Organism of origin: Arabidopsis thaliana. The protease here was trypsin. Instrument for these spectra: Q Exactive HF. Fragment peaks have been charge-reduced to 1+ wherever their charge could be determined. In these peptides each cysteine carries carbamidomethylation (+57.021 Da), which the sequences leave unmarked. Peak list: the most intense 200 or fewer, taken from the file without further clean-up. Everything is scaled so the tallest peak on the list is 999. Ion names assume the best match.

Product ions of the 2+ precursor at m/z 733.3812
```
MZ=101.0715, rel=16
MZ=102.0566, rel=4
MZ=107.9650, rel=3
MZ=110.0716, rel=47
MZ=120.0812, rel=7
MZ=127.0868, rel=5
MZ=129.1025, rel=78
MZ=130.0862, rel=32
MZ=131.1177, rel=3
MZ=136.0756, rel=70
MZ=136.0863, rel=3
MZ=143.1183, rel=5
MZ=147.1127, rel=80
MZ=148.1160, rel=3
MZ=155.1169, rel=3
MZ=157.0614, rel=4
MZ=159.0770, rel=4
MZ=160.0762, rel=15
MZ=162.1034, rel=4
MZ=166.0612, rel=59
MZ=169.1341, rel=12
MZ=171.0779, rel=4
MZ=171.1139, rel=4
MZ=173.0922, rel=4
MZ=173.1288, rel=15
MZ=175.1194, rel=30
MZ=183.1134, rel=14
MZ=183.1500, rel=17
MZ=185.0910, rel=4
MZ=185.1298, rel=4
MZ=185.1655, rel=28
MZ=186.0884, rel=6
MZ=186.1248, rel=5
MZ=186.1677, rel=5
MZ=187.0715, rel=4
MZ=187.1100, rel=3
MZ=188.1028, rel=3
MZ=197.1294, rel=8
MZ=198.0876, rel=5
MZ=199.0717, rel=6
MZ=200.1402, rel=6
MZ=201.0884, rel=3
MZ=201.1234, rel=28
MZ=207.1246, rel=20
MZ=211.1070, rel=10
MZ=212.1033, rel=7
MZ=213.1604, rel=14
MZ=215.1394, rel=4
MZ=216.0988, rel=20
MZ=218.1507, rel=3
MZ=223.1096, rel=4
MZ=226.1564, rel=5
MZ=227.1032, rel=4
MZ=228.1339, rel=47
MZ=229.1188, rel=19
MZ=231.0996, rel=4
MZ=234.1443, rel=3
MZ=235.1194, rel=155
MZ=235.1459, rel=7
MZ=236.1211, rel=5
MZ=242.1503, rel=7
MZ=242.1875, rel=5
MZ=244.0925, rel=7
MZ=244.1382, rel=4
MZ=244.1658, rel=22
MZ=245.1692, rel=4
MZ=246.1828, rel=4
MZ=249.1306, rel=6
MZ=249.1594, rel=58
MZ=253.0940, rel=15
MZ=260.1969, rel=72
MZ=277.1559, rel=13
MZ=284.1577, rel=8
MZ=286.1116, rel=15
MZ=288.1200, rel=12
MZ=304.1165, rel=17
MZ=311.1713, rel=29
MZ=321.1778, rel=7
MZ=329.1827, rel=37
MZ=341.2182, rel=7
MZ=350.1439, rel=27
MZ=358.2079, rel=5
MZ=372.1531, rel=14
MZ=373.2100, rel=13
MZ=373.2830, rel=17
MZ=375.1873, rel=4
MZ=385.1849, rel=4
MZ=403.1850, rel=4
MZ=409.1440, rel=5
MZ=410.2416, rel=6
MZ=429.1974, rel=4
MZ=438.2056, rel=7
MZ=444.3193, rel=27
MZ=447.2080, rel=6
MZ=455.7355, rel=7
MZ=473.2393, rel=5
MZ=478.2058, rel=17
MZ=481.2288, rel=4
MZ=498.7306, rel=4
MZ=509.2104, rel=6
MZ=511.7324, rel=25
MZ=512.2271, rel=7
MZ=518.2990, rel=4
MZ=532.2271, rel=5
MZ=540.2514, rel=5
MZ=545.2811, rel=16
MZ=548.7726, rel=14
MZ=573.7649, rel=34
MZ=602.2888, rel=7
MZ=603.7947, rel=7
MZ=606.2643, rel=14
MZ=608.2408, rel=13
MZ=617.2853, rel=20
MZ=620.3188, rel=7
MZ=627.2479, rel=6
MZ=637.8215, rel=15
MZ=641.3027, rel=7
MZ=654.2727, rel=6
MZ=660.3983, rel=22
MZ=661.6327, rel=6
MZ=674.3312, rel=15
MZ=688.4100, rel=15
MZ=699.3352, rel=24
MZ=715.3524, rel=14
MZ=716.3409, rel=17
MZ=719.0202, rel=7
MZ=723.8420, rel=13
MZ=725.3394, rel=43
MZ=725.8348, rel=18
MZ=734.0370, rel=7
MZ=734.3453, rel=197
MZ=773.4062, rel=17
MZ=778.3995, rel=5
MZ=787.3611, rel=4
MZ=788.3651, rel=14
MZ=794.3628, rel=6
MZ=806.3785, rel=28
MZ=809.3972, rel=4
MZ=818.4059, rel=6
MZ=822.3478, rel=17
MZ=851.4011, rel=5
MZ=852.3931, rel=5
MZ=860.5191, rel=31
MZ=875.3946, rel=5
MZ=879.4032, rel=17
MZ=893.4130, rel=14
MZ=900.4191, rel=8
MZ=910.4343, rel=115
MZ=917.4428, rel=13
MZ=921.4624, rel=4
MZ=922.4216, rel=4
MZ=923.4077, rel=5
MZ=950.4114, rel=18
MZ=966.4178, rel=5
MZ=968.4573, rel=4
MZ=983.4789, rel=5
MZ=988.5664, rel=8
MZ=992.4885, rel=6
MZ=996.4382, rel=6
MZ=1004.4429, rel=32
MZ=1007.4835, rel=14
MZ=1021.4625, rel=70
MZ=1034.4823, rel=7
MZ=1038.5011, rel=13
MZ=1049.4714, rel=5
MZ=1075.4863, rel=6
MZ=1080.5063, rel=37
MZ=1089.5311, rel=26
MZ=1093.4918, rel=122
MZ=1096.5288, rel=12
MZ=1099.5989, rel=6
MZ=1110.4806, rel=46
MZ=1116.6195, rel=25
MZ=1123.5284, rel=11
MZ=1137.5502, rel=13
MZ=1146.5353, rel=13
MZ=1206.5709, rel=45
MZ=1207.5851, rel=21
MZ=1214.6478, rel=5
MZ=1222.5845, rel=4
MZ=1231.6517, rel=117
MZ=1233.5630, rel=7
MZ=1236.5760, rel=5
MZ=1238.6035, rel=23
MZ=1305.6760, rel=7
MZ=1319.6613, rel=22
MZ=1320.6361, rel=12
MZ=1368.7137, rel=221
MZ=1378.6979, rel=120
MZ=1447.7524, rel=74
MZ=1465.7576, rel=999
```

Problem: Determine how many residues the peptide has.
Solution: It has 13 residues.

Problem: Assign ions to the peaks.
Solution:
- 147.1127: y1 +K
- 260.1969: y2 +L
- 373.2830: y3 +L
- 444.3193: y4 +A
- 660.3983: y6 +SE
- 860.5191: y8 +SI
- 988.5664: y9 +Q
- 1116.6195: y10 +Q
- 1231.6517: y11 +D
- 1368.7137: y12 +H
- 235.1194: b2 +PH
- 350.1439: b3 +D
- 478.2058: b4 +Q
- 606.2643: b5 +Q
- 806.3785: b7 +SI
- 893.4130: b8 +S
- 447.2080: b8^2
- 511.7324: b9^2 +E
- 1093.4918: b10 +A
- 1206.5709: b11 +L
- 603.7947: b11^2
- 1319.6613: b12 +L
- 129.1025: y1-H2O
- 130.0862: y1-NH3
- 242.1875: y2-H2O
- 1099.5989: y10-NH3
- 788.3651: b7-H2O
- 875.3946: b8-H2O
- 438.2056: b8-H2O^2
- 1004.4429: b9-H2O
- 1075.4863: b10-H2O
- 207.1246: a2
- 1465.7576: p
- 288.1200: internal-SEA
- 311.1713: internal-QSI-H2O
- 329.1827: internal-QSI
- 372.1531: internal-DQQ
- 509.2104: internal-HDQQ
- 101.0715: imm Q
- 102.0566: imm E
- 110.0716: imm H
- 148.1160: y1+i
- 236.1211: b2+i

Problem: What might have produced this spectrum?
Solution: PHDQQSISEALLK
Chance of being right: 90%
Other contenders: none in contention

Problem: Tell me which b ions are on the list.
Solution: b2, b3, b4, b5, b7, b8, b9, b10, b11 and b12.

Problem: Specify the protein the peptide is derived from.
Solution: Sucrose-phosphate synthase 1 (SPS1, Q94BT0), residues 618 to 630.

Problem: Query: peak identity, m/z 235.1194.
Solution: m/z 235.1194 = b2; the first 2 residues (PH), charge 1+.